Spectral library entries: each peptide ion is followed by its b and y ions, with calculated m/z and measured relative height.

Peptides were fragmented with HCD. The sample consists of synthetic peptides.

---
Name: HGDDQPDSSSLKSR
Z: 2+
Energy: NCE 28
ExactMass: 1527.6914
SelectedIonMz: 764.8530
mz: [195.088, 310.115, 425.142, 553.200, 696.323, 764.426, 976.506, 1104.564, 1219.591, 1334.618, 1391.640]
intensity: [11, 10, 32, 36, 21, 100, 38, 19, 5, 4, 6]
annotation: ["b2", "b3", "b4", "b5", "y13^2", "y7", "y9", "y10", "y11", "y12", "y13"]

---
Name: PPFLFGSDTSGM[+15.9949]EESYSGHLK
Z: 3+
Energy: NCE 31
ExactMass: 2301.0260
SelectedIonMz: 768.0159
mz: [147.113, 195.113, 260.197, 342.181, 396.206, 397.256, 454.277, 455.265, 525.249, 541.309, 598.766, 602.334, 627.277, 659.355, 670.793, 704.373, 746.387, 791.405, 861.414, 920.447, 962.462, 980.933, 1021.925, 1049.490, 1049.494, 1106.515, 1196.525, 1253.547, 1253.551]
intensity: [16, 2, 16, 14, 2, 11, 18, 29, 2, 43, 6, 23, 19, 11, 7, 43, 14, 100, 53, 67, 21, 3, 3, 75, 75, 47, 3, 20, 20]
annotation: ["y1", "b2", "y2", "b3", "y7^2", "y3", "y4", "b4", "y9^2", "y5", "y10^2", "b5", "y11^2", "b6", "y12^2", "y6", "b7", "y7", "b8", "y8", "b9", "y18^2", "b19^2", "y9", "b10", "b11", "y10", "y11", "b12"]

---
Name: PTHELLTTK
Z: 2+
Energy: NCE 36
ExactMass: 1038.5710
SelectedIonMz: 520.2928
mz: [147.113, 199.108, 248.160, 336.167, 349.208, 421.243, 462.292, 465.209, 471.766, 575.376, 578.293, 691.377, 704.419, 841.478, 942.525]
intensity: [72, 12, 55, 6, 38, 100, 31, 37, 46, 44, 35, 7, 73, 47, 25]
annotation: ["y1", "b2", "y2", "b3", "y3", "y7^2", "y4", "b4", "y8^2", "y5", "b5", "b6", "y6", "y7", "y8"]

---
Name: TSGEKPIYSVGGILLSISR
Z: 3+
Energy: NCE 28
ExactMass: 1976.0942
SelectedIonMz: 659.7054
mz: [175.119, 189.087, 262.151, 288.179, 344.721, 375.151, 375.235, 401.263, 438.727, 462.267, 482.243, 503.246, 507.819, 531.777, 560.288, 575.351, 588.798, 645.340, 688.435, 701.882, 713.383, 758.424, 801.519, 801.940, 858.541, 876.446, 895.015, 915.562, 938.531, 963.478, 1014.631, 1062.547, 1101.663, 1119.568, 1176.589, 1289.674]
intensity: [6, 11, 12, 1, 5, 5, 18, 1, 3, 81, 12, 4, 3, 3, 17, 100, 34, 18, 100, 7, 12, 1, 10, 3, 32, 14, 6, 96, 1, 30, 6, 12, 6, 6, 38, 9]
annotation: ["y1", "b2", "y2", "y5^2", "y6^2", "b4", "y3", "y7^2", "b8^2", "y4", "b9^2", "b5", "y10^2", "b10^2", "b11^2", "y5", "b12^2", "b13^2", "y6", "b14^2", "b7", "b15^2", "y7", "b16^2", "y8", "b8", "y17^2", "y9", "y18^2", "b9", "y10", "b10", "y11", "b11", "b12", "b13"]

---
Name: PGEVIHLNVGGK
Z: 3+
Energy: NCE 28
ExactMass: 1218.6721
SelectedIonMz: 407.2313
mz: [147.113, 155.081, 204.134, 261.156, 284.124, 294.179, 317.171, 360.224, 362.709, 373.713, 383.193, 419.251, 430.735, 468.785, 474.267, 480.269, 496.277, 508.780, 533.306, 537.291, 561.817, 587.351, 633.336, 724.410, 746.420, 837.494, 860.462, 936.562]
intensity: [9, 9, 7, 17, 12, 1, 33, 11, 30, 6, 23, 13, 22, 13, 25, 6, 16, 4, 11, 4, 100, 39, 9, 28, 2, 10, 2, 2]
annotation: ["y1", "b2", "y2", "y3", "b3", "y6^2", "b6^2", "y4", "y7^2", "b7^2", "b4", "y8^2", "b8^2", "y9^2", "y5", "b9^2", "b5", "b10^2", "y10^2", "b11^2", "y11^2", "y6", "b6", "y7", "b7", "y8", "b8", "y9"]

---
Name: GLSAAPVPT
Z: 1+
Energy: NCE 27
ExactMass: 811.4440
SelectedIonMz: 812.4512
mz: [171.113, 217.118, 258.145, 316.187, 329.182, 400.219, 413.239, 484.277, 497.272, 555.314, 596.340, 642.346, 693.393]
intensity: [1, 100, 2, 2, 7, 39, 54, 11, 14, 1, 65, 1, 2]
annotation: ["b2", "y2", "b3", "y3", "b4", "b5", "y4", "y5", "b6", "y6", "b7", "y7", "b8"]

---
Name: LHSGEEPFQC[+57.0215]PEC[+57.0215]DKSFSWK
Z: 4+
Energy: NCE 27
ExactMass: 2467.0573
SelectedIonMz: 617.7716
mz: [147.113, 251.150, 327.148, 333.192, 338.182, 375.674, 420.224, 428.529, 449.209, 481.873, 513.238, 524.246, 524.559, 529.242, 567.293, 593.253, 593.763, 605.932, 642.290, 653.289, 722.305, 750.342, 786.334, 859.869, 897.410, 908.395, 1025.469, 1057.477, 1186.520, 1283.573]
intensity: [13, 27, 6, 5, 4, 36, 6, 8, 7, 7, 7, 22, 4, 4, 5, 7, 5, 47, 75, 100, 82, 12, 49, 15, 17, 16, 3, 4, 3, 12]
annotation: ["y1", "b2", "b6^2", "y2", "b3", "b7^2", "y3", "y10^3", "b8^2", "y11^3", "b9^2", "b5", "y12^3", "y8^2", "y4", "b10^2", "y9^2", "y14^3", "y10^2", "b6", "y11^2", "b7", "y12^2", "y13^2", "b8", "y14^2", "b9", "y8", "y9", "y10"]

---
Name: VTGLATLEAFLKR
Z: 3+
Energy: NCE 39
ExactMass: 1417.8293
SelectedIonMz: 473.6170
mz: [175.119, 201.123, 258.145, 282.187, 303.214, 317.705, 371.229, 382.227, 416.298, 438.769, 442.266, 489.293, 524.811, 563.366, 581.353, 609.864, 634.404, 660.388, 763.446, 876.530, 977.578, 1048.615, 1161.699, 1218.720]
intensity: [46, 27, 3, 4, 14, 6, 1, 6, 19, 11, 1, 12, 11, 33, 2, 3, 79, 1, 100, 56, 54, 39, 2, 1]
annotation: ["y1", "b2", "b3", "y4^2", "y2", "y5^2", "b4", "y6^2", "y3", "y7^2", "b5", "y8^2", "y9^2", "y4", "y10^2", "y11^2", "y5", "y12^2", "y6", "y7", "y8", "y9", "y10", "y11"]

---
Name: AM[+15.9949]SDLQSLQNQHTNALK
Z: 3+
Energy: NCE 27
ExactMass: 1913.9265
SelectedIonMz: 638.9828
mz: [147.113, 219.080, 260.197, 306.112, 331.234, 342.195, 406.225, 421.139, 445.277, 463.246, 527.275, 534.223, 546.325, 583.817, 627.333, 662.281, 685.312, 691.363, 735.836, 747.905, 749.313, 792.857, 805.418, 811.442, 828.376, 848.934, 862.398, 884.918, 922.452, 925.485, 1053.544, 1166.628, 1253.660, 1381.718]
intensity: [12, 47, 6, 8, 4, 1, 1, 10, 5, 4, 5, 5, 8, 7, 38, 3, 1, 21, 1, 23, 1, 1, 18, 4, 1, 100, 1, 1, 2, 11, 7, 3, 7, 1]
annotation: ["y1", "b2", "y2", "b3", "y3", "y6^2", "y7^2", "b4", "y4", "y8^2", "y9^2", "b5", "y5", "y10^2", "y11^2", "b6", "b12^2", "y12^2", "b13^2", "y13^2", "b7", "b14^2", "y14^2", "y7", "b15^2", "y15^2", "b8", "b16^2", "y16^2", "y8", "y9", "y10", "y11", "y12"]

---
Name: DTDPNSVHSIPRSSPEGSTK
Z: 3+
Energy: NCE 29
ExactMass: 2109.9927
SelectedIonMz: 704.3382
mz: [147.113, 217.082, 248.160, 332.109, 392.214, 523.267, 579.809, 618.309, 623.325, 630.237, 691.855, 741.389, 784.905, 841.926, 888.911, 890.453, 932.427, 947.966, 948.474, 1045.527, 1245.643]
intensity: [14, 25, 3, 9, 8, 11, 3, 4, 22, 3, 59, 14, 26, 23, 3, 100, 3, 20, 17, 7, 3]
annotation: ["y1", "b2", "y2", "b3", "y4", "y10^2", "y11^2", "y6", "y12^2", "b6", "y13^2", "y14^2", "y15^2", "y16^2", "b17^2", "y17^2", "b18^2", "y18^2", "y9", "y10", "y12"]

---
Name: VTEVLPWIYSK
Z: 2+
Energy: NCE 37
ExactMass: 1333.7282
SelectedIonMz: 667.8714
mz: [147.113, 201.123, 234.145, 330.166, 397.216, 429.234, 510.292, 696.372, 793.424, 906.508, 1005.577, 1134.619, 1235.667]
intensity: [6, 34, 19, 49, 100, 8, 36, 11, 87, 24, 9, 6, 2]
annotation: ["y1", "b2", "y2", "b3", "y6^2", "b4", "y4", "y5", "y6", "y7", "y8", "y9", "y10"]

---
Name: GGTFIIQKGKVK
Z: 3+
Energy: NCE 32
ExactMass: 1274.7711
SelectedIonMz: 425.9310
mz: [115.050, 147.113, 216.098, 246.181, 280.200, 344.229, 400.771, 431.298, 457.313, 530.847, 559.393, 589.334, 687.451, 800.535, 913.619]
intensity: [16, 100, 16, 21, 7, 8, 43, 46, 41, 39, 51, 16, 29, 52, 14]
annotation: ["b2", "y1", "b3", "y2", "y5^2", "y6^2", "y7^2", "y4", "y8^2", "y9^2", "y5", "b6", "y6", "y7", "y8"]

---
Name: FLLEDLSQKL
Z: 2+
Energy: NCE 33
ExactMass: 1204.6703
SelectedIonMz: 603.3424
mz: [132.102, 260.197, 261.160, 374.244, 388.255, 473.266, 475.287, 503.286, 588.372, 618.313, 703.398, 832.441, 945.525, 1058.609]
intensity: [3, 24, 72, 6, 7, 3, 22, 2, 17, 3, 30, 52, 100, 14]
annotation: ["y1", "y2", "b2", "b3", "y3", "y8^2", "y4", "b4", "y5", "b5", "y6", "y7", "y8", "y9"]